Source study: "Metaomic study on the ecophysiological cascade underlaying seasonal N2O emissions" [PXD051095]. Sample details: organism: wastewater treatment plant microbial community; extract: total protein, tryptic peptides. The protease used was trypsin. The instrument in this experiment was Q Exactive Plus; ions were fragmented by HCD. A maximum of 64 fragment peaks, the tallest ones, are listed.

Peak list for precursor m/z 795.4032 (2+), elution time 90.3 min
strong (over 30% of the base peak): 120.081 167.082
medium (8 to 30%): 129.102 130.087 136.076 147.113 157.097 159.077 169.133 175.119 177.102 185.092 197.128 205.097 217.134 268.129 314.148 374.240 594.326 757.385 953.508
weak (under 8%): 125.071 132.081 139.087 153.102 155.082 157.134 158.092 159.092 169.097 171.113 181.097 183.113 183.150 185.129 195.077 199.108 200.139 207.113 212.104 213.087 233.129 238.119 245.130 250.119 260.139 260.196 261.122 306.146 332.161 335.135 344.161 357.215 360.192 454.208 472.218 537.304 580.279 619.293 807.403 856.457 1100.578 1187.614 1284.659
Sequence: FGTPSFPVYGYNLK (prob. 99%)
Chemical formula: C78H108N16O20
Explained intensity: 80%
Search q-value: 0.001
Measured neutral mass: 1588.792 Da
Peak assignments: 120.081 -> imm. F, 167.082 -> PS-H2O internal, 953.508 -> y8, 136.076 -> imm. Y, 185.092 -> PS internal, 205.097 -> b2, 129.102 -> y1-H2O, 169.133 -> PV-CO internal, 157.097 -> PS-CO internal, 314.148 -> PSF-H2O internal, 197.128 -> PV internal, 147.113 -> y1, 594.326 -> y5, 757.385 -> y6, 159.077 -> GT internal, 374.240 -> y3, 130.087 -> y1-NH3, 177.102 -> a2, 217.134 -> FP-CO internal, 181.097 -> TP-H2O internal, 260.196 -> y2, 199.108 -> TP internal, 357.215 -> y3-NH3, 332.161 -> PSF internal, 245.130 -> FP internal, 537.304 -> y4, 335.135 -> GYN internal, 856.457 -> y7, 360.192 -> PVY internal, 171.113 -> TP-CO internal, 1100.578 -> y9, 580.279 -> PVYGY internal, 619.293 -> b6-H2O, 1187.614 -> y10, 1284.659 -> y11, 306.146 -> b3, 472.218 -> b5-H2O